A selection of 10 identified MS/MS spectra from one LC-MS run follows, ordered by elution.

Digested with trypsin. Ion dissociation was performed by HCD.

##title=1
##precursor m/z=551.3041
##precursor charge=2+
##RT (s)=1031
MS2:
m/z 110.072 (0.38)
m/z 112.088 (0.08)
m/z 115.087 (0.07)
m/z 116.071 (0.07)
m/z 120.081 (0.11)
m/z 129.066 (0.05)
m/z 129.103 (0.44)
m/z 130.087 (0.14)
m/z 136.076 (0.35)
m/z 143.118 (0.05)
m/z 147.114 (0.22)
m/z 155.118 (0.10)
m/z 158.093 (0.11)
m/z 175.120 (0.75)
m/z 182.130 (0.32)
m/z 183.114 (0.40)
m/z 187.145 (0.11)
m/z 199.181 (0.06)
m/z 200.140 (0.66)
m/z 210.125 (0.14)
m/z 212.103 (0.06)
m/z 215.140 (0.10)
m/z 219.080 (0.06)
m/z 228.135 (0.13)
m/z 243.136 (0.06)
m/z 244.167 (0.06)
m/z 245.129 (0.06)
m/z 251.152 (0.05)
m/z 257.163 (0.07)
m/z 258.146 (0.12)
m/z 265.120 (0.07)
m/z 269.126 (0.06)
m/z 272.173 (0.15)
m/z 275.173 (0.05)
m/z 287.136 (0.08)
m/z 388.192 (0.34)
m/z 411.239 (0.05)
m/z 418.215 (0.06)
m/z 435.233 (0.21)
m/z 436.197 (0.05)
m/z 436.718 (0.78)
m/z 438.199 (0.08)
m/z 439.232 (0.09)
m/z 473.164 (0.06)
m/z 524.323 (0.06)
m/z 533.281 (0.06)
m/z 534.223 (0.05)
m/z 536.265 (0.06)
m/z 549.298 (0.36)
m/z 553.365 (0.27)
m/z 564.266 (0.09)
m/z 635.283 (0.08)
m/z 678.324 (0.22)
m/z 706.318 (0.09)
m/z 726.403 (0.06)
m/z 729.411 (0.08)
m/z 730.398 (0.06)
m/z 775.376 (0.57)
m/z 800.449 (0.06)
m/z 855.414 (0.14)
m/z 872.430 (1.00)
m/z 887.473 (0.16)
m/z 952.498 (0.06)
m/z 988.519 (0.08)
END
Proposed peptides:
- ITSANANLAAR (confidence 0.90)
Monoisotopic mass: 1100.5938 Da
Error: -0.2 ppm
Measured neutral mass: 1100.594 Da
Residues whose order the peaks leave open: N5-A10
Peak labels:
175.120: y1
729.411: y7
800.449: y8
887.473: y9
988.519: y10
215.140: b2
158.093: y1-NH3
435.233: y9-H2O(2+)
187.145: a2
112.088: imm. R-NH3

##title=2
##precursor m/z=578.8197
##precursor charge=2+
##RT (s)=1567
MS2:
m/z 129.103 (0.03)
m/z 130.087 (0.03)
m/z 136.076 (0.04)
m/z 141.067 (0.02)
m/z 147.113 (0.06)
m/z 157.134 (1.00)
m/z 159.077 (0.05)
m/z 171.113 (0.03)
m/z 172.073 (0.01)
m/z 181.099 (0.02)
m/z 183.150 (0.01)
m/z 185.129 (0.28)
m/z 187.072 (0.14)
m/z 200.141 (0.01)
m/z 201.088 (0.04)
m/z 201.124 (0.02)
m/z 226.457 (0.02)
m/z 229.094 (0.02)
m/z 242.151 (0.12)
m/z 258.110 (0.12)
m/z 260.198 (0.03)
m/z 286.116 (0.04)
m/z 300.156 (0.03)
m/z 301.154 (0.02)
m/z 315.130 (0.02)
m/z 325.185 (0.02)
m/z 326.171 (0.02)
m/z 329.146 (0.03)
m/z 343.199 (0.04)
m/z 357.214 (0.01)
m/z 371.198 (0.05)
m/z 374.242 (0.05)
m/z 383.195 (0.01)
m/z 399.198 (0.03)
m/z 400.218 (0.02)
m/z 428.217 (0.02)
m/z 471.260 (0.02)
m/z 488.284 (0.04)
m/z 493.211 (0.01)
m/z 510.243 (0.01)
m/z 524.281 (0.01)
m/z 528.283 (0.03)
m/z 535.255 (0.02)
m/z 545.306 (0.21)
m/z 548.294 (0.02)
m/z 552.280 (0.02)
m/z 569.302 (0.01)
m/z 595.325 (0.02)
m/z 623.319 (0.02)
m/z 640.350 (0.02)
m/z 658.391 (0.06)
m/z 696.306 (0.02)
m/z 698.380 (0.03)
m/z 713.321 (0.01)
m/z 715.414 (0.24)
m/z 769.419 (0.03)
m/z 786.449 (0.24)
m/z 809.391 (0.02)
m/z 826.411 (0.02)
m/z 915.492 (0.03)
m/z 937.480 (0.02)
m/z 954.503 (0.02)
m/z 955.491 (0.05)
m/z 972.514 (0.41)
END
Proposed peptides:
- AIGEAGLGNNIK (confidence 0.99)
Monoisotopic mass: 1155.6248 Da
Error: +0.1 ppm
Measured neutral mass: 1155.625 Da
Residues whose order the peaks leave open: A1-I2
Peak labels:
147.113: y1
260.198: y2
374.242: y3
488.284: y4
545.306: y5
658.391: y6
715.414: y7
786.449: y8
915.492: y9
972.514: y10
185.129: b2
242.151: b3
371.198: b4
129.103: y1-H2O
130.087: y1-NH3
357.214: y3-NH3
471.260: y4-NH3
528.283: y5-NH3
698.380: y7-NH3
769.419: y8-NH3
954.503: y10-H2O
955.491: y10-NH3
157.134: a2
343.199: a4
159.077: internal-GE-CO
171.113: internal-IG
172.073: internal-GN
187.072: internal-GE
201.088: internal-EA
229.094: internal-NN
258.110: internal-GEA
286.116: internal-GNN
300.156: internal-IGE
315.130: internal-GEAG
399.198: internal-LGNN

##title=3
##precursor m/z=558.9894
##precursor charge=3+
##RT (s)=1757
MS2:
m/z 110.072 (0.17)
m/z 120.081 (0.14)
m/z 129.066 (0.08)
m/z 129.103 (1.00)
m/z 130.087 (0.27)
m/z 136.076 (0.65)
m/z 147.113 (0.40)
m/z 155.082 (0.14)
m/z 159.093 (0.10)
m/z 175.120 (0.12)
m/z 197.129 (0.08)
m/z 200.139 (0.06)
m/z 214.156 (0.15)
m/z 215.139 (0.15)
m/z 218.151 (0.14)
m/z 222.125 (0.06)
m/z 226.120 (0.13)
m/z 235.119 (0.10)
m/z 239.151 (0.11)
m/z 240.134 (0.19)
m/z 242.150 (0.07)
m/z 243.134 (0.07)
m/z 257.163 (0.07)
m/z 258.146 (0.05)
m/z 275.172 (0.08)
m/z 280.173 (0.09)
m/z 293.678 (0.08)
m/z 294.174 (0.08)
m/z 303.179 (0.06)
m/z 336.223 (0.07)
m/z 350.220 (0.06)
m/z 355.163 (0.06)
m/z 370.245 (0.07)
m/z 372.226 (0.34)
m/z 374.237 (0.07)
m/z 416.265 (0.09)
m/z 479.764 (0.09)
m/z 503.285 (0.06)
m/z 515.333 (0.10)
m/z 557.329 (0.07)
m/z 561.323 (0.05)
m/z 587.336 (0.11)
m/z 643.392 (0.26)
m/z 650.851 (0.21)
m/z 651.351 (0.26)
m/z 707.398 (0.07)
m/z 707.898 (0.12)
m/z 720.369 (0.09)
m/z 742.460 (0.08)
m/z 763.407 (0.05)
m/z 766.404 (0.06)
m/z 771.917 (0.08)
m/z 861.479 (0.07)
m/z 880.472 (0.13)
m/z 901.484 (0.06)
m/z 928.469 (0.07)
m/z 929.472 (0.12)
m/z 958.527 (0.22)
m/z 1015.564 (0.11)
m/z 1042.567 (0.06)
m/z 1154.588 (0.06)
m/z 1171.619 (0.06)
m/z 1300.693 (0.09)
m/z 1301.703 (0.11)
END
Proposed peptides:
- QKLPHLPGTSIEGVAK (confidence 0.99)
Monoisotopic mass: 1673.9465 Da
Error: -0.1 ppm
Measured neutral mass: 1673.946 Da
Residues whose order the peaks leave open: Q1-K2, P4-L6, G8-I11, G13-V14
Peak labels:
147.113: y1
218.151: y2
374.237: y4
503.285: y5
861.479: y9
958.527: y10
479.764: y10(2+)
257.163: b2
370.245: b3
1301.703: b12
129.103: y1-H2O
130.087: y1-NH3
200.139: y2-H2O
239.151: b2-H2O
240.134: b2-NH3
587.336: b5-NH3
293.678: b5-H2O(2+)
294.174: b5-NH3(2+)
350.220: b6-H2O(2+)
1042.567: b10-NH3
110.072: imm. H
Further peaks fit a co-eluting peptide: VGDTVQVIAGR, charge 2, m/z 557.81; its peaks: y1 175.120, y3 303.179, y4 416.265, y5 515.333, y6 643.392, y7 742.460, y10 1015.564

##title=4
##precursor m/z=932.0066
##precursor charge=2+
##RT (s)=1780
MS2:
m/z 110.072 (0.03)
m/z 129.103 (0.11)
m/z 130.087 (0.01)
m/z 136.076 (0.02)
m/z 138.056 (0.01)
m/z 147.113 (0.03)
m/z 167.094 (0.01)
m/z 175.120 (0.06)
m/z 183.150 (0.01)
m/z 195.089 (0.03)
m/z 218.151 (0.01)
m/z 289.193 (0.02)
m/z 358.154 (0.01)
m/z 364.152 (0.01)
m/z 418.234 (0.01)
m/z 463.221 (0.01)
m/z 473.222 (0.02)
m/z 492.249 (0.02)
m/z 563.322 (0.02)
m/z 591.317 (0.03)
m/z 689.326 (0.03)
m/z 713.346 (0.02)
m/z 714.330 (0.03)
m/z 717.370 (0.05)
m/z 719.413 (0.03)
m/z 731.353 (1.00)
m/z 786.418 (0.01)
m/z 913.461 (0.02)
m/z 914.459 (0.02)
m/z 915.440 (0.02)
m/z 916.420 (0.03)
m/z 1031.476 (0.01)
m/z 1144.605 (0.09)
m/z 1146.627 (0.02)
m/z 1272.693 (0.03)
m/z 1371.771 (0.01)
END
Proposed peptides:
- KYAEVKPALTNMVEAAK (confidence 0.90)
Monoisotopic mass: 1861.9972 Da
Error: +0.8 ppm
Measured neutral mass: 1861.999 Da
Residues whose order the peaks leave open: K1-E4, P7-V13, E14-A15
Peak labels:
147.113: y1
218.151: y2
418.234: y4
1144.605: y11
1272.693: y12
1371.771: y13
492.249: b4
591.317: b5
719.413: b6
129.103: y1-H2O
130.087: y1-NH3
563.322: a5
136.076: imm. Y

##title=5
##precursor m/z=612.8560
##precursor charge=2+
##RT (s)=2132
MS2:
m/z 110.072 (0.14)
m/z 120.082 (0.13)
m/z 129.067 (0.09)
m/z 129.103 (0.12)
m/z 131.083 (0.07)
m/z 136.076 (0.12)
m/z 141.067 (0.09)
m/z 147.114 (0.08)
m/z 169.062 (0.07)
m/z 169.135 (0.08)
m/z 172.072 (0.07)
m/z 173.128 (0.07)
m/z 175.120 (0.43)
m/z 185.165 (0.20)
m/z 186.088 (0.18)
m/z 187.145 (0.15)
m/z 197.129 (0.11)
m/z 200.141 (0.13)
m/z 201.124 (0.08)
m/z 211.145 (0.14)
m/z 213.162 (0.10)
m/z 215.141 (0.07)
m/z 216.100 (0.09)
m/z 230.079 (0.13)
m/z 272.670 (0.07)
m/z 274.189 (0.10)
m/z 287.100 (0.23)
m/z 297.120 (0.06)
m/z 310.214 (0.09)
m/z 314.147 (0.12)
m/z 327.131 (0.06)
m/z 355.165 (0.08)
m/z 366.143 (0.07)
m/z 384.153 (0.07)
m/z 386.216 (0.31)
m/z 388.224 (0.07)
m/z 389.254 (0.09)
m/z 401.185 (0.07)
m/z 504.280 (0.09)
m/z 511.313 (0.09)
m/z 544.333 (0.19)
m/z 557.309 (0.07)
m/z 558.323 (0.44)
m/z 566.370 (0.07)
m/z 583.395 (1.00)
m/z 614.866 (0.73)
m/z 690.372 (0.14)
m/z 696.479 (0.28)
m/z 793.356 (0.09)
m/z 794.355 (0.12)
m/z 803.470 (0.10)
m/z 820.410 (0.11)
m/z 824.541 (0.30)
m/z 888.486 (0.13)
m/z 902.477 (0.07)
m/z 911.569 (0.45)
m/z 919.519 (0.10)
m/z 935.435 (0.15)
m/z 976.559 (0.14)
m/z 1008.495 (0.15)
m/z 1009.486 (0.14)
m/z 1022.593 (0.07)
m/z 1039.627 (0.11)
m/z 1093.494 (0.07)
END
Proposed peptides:
- ANQSQIPLVVR (confidence 0.99)
Monoisotopic mass: 1223.6986 Da
Error: -1.0 ppm
Measured neutral mass: 1223.697 Da
Residues whose order the peaks leave open: A1-N2, P7-V9
Peak labels:
175.120: y1
274.189: y2
583.395: y5
696.479: y6
824.541: y7
911.569: y8
1039.627: y9
186.088: b2
314.147: b3
401.185: b4
566.370: y5-NH3
1022.593: y9-NH3
511.313: y9-H2O(2+)
169.062: b2-NH3
297.120: b3-NH3
384.153: b4-NH3
310.214: internal-PLV

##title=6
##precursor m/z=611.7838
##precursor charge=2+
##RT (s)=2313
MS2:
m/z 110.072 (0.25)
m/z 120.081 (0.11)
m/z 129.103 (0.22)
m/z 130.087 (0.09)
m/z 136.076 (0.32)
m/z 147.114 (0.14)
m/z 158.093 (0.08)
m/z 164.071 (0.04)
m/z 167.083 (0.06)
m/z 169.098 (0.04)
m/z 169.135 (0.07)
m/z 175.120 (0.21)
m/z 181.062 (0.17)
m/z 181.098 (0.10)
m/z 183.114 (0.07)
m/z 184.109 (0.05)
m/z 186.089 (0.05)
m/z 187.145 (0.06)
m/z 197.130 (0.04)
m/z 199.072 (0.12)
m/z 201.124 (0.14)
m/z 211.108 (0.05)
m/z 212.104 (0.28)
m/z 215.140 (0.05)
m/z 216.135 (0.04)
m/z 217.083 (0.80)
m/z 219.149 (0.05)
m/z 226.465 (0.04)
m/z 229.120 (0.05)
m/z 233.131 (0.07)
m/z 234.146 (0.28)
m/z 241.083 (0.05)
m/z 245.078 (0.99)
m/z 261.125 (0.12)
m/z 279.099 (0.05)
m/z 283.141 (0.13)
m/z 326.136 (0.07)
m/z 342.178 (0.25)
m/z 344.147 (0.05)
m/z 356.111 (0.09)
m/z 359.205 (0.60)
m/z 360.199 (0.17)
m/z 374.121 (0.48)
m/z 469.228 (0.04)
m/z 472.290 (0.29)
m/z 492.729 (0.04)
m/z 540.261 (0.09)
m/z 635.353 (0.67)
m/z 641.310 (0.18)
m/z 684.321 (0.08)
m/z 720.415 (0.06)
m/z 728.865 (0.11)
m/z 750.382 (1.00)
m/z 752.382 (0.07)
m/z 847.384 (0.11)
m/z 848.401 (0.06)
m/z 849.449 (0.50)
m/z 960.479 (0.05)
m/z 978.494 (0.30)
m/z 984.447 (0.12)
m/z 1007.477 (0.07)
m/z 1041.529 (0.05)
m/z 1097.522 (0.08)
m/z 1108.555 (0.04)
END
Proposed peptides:
- DEEVDYLPSR (confidence 0.99)
Monoisotopic mass: 1221.5513 Da
Error: +1.4 ppm
Measured neutral mass: 1221.553 Da
Residues whose order the peaks leave open: D1-E2, P8-S9
Peak labels:
175.120: y1
359.205: y3
472.290: y4
635.353: y5
750.382: y6
849.449: y7
978.494: y8
245.078: b2
374.121: b3
158.093: y1-NH3
342.178: y3-NH3
960.479: y8-H2O
356.111: b3-H2O
217.083: a2
201.124: internal-EV-CO
211.108: internal-EV-H2O
229.120: internal-EV
279.099: internal-DY
326.136: internal-EVD-H2O
344.147: internal-EVD
136.076: imm. Y

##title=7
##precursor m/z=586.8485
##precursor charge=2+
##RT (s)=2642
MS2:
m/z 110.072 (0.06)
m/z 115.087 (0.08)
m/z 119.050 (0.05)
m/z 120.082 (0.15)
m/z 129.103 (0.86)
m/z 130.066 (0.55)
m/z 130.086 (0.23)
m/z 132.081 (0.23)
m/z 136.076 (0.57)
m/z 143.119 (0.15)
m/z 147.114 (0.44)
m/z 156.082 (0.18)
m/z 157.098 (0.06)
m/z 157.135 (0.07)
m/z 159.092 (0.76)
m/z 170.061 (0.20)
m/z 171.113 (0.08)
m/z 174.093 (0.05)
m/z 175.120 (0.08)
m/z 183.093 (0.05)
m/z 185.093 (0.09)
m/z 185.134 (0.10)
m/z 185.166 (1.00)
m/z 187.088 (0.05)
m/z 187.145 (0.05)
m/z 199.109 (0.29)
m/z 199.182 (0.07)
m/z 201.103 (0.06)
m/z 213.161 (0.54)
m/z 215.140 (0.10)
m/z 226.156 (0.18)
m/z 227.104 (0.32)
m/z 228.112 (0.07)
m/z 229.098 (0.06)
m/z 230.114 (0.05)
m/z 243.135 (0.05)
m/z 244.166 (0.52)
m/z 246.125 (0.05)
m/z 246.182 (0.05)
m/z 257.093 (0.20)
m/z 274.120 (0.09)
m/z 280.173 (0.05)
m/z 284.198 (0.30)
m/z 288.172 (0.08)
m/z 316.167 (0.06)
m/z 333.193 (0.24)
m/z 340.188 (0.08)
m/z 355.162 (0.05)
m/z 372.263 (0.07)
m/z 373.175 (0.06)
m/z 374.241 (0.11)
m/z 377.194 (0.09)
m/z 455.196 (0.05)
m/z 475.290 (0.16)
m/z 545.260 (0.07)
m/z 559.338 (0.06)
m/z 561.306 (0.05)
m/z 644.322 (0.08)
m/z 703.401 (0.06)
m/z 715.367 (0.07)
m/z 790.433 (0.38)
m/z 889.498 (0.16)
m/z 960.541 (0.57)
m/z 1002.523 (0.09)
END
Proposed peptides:
- VIAVSDITGAVK (confidence 0.99)
Monoisotopic mass: 1171.6812 Da
Error: +1.0 ppm
Measured neutral mass: 1171.682 Da
Residues whose order the peaks leave open: V1-I2, D6-I7, G9-A10
Peak labels:
147.114: y1
246.182: y2
374.241: y4
475.290: y5
703.401: y7
790.433: y8
889.498: y9
960.541: y10
213.161: b2
284.198: b3
129.103: y1-H2O
130.086: y1-NH3
185.166: a2
230.114: internal-TGA
373.175: internal-AVSD

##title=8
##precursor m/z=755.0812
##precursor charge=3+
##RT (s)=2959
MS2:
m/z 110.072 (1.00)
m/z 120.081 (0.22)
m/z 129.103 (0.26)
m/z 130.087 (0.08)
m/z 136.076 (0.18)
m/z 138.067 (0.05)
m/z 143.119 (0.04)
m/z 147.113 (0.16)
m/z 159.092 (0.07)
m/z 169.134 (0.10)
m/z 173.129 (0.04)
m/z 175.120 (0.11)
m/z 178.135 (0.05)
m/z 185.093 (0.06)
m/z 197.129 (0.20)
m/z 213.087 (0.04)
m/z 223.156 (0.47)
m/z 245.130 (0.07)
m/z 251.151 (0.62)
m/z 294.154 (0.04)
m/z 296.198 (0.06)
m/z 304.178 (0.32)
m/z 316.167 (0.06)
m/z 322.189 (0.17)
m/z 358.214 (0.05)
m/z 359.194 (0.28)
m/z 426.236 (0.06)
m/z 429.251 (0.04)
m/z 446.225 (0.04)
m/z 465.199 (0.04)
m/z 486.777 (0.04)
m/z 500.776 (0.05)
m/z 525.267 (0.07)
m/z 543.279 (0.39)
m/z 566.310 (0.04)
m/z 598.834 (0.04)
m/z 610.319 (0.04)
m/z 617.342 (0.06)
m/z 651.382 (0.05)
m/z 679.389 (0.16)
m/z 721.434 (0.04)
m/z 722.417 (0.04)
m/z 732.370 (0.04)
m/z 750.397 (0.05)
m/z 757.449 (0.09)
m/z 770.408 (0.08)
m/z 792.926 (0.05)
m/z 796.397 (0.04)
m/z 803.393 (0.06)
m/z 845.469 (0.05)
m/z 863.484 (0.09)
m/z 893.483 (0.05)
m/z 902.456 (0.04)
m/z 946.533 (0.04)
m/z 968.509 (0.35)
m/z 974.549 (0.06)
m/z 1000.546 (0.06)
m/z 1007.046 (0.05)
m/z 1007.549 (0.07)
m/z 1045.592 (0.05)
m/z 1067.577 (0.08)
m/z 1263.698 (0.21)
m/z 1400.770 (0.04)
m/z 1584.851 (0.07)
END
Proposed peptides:
- HLAPFLPSHPVVPTGGIPSPDK (confidence 0.99)
Monoisotopic mass: 2262.2161 Da
Error: +2.5 ppm
Measured neutral mass: 2262.222 Da
Residues whose order the peaks leave open: H1-L2, P4-F5, P7-S8, P10-V11, P13-T14, G15-I17, P20-D21
Peak labels:
147.113: y1
359.194: y3
446.225: y4
543.279: y5
770.408: y8
968.509: y10
1067.577: y11
1263.698: y13
1400.770: y14
1584.851: y16
792.926: y16(2+)
1007.046: y20(2+)
251.151: b2
322.189: b3
566.310: b5
679.389: b6
863.484: b8
1000.546: b9
500.776: b9(2+)
598.834: b11(2+)
129.103: y1-H2O
130.087: y1-NH3
525.267: y5-H2O
304.178: b3-H2O
845.469: b8-H2O
223.156: a2
169.134: internal-PV-CO
185.093: internal-PS
197.129: internal-PV
213.087: internal-PD
245.130: internal-PF
296.198: internal-PVV
316.167: internal-APF
358.214: internal-PFL
426.236: internal-PTGGI
429.251: internal-LAPF
617.342: internal-PSHPVV
110.072: imm. H
120.081: imm. F
1007.549: y20(2+) M+1

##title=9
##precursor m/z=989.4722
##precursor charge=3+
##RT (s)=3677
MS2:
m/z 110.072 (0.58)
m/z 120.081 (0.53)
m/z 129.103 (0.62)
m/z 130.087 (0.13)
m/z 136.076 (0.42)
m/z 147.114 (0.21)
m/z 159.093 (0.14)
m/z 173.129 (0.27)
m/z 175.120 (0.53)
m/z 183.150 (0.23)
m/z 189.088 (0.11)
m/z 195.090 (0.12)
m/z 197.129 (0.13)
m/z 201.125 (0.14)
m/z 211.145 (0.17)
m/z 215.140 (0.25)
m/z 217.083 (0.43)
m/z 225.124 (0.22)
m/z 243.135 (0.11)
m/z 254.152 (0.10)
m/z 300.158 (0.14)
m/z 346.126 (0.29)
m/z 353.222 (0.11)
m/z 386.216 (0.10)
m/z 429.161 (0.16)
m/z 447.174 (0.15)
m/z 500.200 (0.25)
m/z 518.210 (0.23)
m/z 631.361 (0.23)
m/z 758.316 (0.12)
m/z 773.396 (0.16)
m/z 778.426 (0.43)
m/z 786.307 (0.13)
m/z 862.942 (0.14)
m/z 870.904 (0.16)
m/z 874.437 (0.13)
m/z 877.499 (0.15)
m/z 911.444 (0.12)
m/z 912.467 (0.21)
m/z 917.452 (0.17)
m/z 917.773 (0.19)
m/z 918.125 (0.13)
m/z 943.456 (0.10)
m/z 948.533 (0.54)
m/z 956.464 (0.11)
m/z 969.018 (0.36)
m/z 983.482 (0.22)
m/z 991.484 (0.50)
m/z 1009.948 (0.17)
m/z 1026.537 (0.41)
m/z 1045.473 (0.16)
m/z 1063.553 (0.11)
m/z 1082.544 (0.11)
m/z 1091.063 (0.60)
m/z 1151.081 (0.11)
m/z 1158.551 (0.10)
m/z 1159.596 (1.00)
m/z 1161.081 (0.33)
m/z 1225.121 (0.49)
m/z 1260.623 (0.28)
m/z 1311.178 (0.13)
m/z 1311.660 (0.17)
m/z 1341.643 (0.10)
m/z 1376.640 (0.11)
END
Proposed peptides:
- TDETAMHEDLVNRLDYDAVFGTALNR (confidence 0.99)
Monoisotopic mass: 2965.3876 Da
Error: +2.4 ppm
Measured neutral mass: 2965.395 Da
Residues whose order the peaks leave open: T1-D2, N12-L14, G21-N25
Peak labels:
175.120: y1
631.361: y6
778.426: y7
877.499: y8
948.533: y9
1063.553: y10
1341.643: y12
862.942: y15(2+)
912.467: y16(2+)
969.018: y17(2+)
1026.537: y18(2+)
1091.063: y19(2+)
1159.596: y20(2+)
1225.121: y21(2+)
1260.623: y22(2+)
874.437: y23(3+)
917.452: y24(3+)
217.083: b2
346.126: b3
447.174: b4
518.210: b5
786.307: b7
870.904: b15(2+)
1009.948: b17(2+)
1045.473: b18(2+)
1082.544: y19-NH3(2+)
1151.081: y20-NH3(2+)
429.161: b4-H2O
500.200: b5-H2O
189.088: a2
758.316: a7
983.482: prec-H2O(3+)
110.072: imm. H
120.081: imm. F
136.076: imm. Y

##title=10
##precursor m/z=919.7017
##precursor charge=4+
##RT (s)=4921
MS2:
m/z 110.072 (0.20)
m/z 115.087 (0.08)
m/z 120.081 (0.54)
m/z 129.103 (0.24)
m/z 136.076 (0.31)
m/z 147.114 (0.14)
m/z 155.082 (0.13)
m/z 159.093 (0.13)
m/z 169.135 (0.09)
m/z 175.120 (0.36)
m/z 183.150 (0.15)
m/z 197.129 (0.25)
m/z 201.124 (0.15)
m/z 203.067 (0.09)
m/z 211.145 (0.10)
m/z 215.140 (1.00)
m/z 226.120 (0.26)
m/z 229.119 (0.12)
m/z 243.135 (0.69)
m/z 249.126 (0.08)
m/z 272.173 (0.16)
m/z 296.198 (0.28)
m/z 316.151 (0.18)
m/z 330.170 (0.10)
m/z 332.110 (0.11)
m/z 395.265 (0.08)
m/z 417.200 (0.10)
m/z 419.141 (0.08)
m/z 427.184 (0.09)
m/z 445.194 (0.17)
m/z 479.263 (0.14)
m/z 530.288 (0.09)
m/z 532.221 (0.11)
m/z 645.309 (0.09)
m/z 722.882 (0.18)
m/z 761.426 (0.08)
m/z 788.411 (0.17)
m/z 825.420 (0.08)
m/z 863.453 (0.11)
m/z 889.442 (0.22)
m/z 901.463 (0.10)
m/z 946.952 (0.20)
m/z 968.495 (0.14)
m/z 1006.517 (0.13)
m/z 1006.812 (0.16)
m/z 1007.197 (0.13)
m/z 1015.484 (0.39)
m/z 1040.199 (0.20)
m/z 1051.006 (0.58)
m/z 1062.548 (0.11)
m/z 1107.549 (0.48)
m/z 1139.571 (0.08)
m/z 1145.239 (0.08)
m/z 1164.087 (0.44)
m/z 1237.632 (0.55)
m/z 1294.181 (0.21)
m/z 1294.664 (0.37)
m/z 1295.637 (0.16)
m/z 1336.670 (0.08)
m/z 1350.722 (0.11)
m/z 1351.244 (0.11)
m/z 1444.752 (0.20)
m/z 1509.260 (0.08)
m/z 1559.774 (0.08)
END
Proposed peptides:
- LESDLTDSDLLFLLAHDSDEFNRWEAGQVLAR (confidence 0.90)
Monoisotopic mass: 3674.7853 Da
Error: -2.1 ppm
Measured neutral mass: 3674.778 Da
Residues whose order the peaks leave open: L1-E2, D7-D9, L14-A15, S18-D19, E20-A31
Peak labels:
175.120: y1
788.411: y13(2+)
889.442: y15(2+)
946.952: y16(2+)
1015.484: y17(2+)
1107.549: y19(2+)
1164.087: y20(2+)
1237.632: y21(2+)
825.420: y21(3+)
1294.181: y22(2+)
1350.722: y23(2+)
1509.260: y26(2+)
1006.517: y26(3+)
1559.774: y27(2+)
1040.199: y27(3+)
1145.239: y30(3+)
243.135: b2
330.170: b3
445.194: b4
1051.006: b19(2+)
427.184: b4-H2O
1444.752: b13-H2O
215.140: a2
417.200: a4
201.124: internal-DL-CO
203.067: internal-SD
229.119: internal-DL
316.151: internal-SDL
332.110: internal-ESD
419.141: internal-TDSD
110.072: imm. H
120.081: imm. F
159.093: imm. W